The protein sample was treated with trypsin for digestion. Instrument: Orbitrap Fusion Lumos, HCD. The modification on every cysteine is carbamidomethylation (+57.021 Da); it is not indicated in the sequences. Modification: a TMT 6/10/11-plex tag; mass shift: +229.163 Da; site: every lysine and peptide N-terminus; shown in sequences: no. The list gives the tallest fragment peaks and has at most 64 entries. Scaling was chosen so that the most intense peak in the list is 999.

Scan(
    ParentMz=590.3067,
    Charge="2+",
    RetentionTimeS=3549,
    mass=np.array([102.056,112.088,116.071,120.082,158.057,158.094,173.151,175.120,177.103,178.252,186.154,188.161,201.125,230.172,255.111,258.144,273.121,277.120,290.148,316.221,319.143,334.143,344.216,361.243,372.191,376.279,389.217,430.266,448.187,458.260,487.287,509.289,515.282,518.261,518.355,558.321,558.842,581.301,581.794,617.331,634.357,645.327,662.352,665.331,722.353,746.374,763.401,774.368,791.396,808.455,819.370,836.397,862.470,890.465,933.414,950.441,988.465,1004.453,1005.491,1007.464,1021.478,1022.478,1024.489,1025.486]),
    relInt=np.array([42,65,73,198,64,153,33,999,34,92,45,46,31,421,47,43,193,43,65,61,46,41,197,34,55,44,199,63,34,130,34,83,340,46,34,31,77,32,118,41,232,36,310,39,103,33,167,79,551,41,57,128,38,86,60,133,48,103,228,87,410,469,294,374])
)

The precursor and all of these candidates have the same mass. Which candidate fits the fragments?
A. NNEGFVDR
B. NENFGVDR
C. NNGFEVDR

Answer: C
Match counts for b and y ions: 10 for A, 8 for B and 14 for C.

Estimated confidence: 0.99
Marked peaks: 102.056 (imm(E)), 112.088 (imm(R-NH3)), 120.082 (imm(F)), 158.094 (y1-NH3), 175.120 (y1), 230.172 (intact tag), 273.121 (y2-NH3), 277.120 (int. FE), 290.148 (y2), 316.221 (a1), 319.143 (int. NGF), 334.143 (int. GFE), 344.216 (b1), 372.191 (y3-NH3), 389.217 (y3), 430.266 (a2), 448.187 (int. NGFE), 458.260 (b2), 487.287 (a3), 515.282 (b3), 518.261 (y4), 581.301 (prec-H2O²⁺), 581.794 (prec-NH3²⁺), 634.357 (a4), 645.327 (b4-NH3), 662.352 (b4), 665.331 (y5), 722.353 (y6), 763.401 (a5), 774.368 (b5-NH3), 791.396 (b5), 819.370 (y7-NH3), 836.397 (y7), 862.470 (a6), 890.465 (b6), 988.465 (b7-NH3), 1005.491 (b7)